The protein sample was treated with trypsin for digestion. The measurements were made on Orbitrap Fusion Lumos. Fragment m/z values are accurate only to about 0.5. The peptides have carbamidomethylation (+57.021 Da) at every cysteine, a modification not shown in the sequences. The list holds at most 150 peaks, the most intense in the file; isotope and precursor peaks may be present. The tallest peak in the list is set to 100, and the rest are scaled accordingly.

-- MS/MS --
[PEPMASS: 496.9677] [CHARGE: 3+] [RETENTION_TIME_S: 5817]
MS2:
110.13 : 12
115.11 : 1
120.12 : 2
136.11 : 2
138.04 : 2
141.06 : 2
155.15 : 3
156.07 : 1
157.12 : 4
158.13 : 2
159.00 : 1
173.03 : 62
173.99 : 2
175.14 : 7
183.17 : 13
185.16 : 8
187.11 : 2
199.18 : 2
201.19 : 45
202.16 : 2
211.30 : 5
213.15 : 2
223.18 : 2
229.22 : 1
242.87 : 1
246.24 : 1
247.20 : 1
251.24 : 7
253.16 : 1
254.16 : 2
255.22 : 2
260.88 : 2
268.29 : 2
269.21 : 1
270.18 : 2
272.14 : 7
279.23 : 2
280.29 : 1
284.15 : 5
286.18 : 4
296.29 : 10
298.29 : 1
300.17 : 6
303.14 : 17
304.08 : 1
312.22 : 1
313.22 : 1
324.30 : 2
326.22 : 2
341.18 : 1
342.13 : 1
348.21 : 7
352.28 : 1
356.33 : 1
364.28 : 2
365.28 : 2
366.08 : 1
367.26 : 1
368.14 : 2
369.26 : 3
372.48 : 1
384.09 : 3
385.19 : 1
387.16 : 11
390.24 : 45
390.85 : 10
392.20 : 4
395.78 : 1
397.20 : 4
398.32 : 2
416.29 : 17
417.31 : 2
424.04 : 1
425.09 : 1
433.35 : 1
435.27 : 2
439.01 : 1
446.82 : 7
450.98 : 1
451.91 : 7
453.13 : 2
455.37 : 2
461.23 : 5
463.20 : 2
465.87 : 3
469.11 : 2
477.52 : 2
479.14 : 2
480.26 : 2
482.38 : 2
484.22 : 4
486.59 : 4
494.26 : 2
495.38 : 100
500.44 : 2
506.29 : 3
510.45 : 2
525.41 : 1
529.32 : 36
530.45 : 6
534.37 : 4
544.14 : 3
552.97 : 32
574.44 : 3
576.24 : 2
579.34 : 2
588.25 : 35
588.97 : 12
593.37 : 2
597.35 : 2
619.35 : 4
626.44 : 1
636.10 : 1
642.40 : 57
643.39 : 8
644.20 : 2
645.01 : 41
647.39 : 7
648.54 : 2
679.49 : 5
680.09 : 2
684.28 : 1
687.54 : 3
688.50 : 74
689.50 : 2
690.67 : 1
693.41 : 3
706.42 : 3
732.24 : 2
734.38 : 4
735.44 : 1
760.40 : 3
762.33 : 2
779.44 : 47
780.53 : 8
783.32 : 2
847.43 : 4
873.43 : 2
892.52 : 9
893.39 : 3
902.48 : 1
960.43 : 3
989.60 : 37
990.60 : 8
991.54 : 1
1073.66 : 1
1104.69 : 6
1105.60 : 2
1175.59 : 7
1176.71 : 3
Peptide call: ISLADPLHLILGAR (65%) / ISLADPLHLIIGAR (35%)
Measured neutral mass: 1487.881 Da
Explained peaks (top candidate): 110.13 is imm H, 157.12 is y_1-18, 173.03 is a_2, 175.14 is y_1, 183.17 is b_2-18, 201.19 is b_2, 303.14 is y_3, 367.26 is b_4-18, 390.24 is y_7^2, 416.29 is y_4, 417.31 is y_4 M+1, 446.82 is y_8^2, 529.32 is y_5, 530.45 is y_5 M+1, 552.97 is y_10^2, 588.25 is y_11^2, 597.35 is b_6, 642.40 is y_6, 643.39 is y_6 M+1, 645.01 is y_12^2, 688.50 is y_13^2, 779.44 is y_7, 780.53 is y_7 M+1, 847.43 is b_8, 892.52 is y_8, 893.39 is y_8 M+1, 960.43 is b_9, 989.60 is y_9, 990.60 is y_9 M+1, 1073.66 is b_10, 1104.69 is y_10, 1105.60 is y_10 M+1, 1175.59 is y_11, 1176.71 is y_11 M+1